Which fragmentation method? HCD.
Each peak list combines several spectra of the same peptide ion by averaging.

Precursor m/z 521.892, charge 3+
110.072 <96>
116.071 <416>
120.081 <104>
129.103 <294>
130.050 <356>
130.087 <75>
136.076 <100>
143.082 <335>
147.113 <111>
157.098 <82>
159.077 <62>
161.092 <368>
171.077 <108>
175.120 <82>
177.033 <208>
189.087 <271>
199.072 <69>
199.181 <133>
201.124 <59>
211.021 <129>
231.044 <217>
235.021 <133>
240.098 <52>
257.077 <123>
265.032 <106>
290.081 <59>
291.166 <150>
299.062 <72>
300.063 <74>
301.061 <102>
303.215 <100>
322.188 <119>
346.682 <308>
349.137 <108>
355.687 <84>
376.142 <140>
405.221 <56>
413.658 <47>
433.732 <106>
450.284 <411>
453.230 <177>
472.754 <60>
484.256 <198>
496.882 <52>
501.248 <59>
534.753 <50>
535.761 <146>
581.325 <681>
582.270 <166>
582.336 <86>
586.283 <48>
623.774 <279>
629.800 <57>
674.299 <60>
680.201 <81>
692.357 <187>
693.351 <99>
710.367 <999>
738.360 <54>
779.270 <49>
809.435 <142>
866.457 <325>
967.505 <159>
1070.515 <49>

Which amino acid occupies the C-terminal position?
Lysine, i.e. K.

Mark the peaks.
- 147.113: y(1)+ +K
- 303.215: y(2)+ +R
- 450.284: y(3)+ +F
- 581.325: y(4)+ +M
- 291.166: y(4)++
- 710.367: y(5)+ +E
- 355.687: y(5)++
- 809.435: y(6)+ +V
- 405.221: y(6)++
- 866.457: y(7)+ +G
- 433.732: y(7)++
- 967.505: y(8)+ +T
- 484.256: y(8)++
- 189.087: b(2)+ +ST
- 129.103: y(1)-H2O+
- 130.087: y(1)-NH3+
- 692.357: y(5)-H2O+
- 346.682: y(5)-H2O++
- 171.077: b(2)-H2O+
- 680.201: b(4)-H2O+
- 161.092: a(2)+
- 157.098: GV internal
- 159.077: TG internal
- 120.081: imm(F)
- 582.336: y(4)+ M+1
- 693.351: y(5)-H2O+ M+1

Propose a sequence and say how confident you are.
{"STC(gsh)TGVEMFRK": "99%"}

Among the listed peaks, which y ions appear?
y1, y2, y3, y4, y5, y6, y7 and y8.